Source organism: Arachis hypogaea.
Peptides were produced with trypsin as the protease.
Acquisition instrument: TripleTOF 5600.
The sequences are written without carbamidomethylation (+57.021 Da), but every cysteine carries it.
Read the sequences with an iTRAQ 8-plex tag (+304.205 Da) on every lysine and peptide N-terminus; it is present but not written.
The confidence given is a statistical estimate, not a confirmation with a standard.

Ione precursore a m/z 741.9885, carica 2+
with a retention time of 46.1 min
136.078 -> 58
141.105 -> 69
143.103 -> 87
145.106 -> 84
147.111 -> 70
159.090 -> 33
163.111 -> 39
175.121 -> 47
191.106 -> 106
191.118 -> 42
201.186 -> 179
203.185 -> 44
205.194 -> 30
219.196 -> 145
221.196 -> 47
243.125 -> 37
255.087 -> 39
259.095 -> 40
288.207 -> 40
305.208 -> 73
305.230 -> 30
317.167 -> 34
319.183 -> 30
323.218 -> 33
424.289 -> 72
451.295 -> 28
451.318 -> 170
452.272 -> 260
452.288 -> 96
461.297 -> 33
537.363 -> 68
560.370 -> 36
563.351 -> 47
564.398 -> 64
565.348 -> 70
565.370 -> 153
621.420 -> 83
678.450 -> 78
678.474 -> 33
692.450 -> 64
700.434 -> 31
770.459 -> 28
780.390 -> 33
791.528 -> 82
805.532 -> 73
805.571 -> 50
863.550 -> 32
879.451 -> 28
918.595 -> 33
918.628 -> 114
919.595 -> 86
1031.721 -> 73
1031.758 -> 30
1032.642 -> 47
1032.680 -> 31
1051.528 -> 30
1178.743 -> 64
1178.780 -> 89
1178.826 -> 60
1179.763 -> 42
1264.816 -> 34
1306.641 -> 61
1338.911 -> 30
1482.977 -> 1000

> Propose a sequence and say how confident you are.
FIILAGLK (confidence 99%)

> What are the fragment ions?
  424.289 a1
  451.318 y1
  452.288 b1
  537.363 a2
  564.398 y2
  565.370 b2
  621.420 y3
  678.450 b3
  692.450 y4
  791.528 b4
  805.532 y5
  918.628 y6
  919.595 b6
  1031.721 y7
  1032.680 b7

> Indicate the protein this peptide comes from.
Eukaryotic translation initiation factor 3 subunit B (Ahy_B10g104643, A0A444X619), residues 527 to 534 (not unique: other genes encoding it, 1).

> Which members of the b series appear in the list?
b1, b2, b3, b4, b6 and b7.

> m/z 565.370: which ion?
The ion observed at m/z 565.370 is b2. It represents the first 2 residues (FI), charge 1+.

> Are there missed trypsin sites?
None.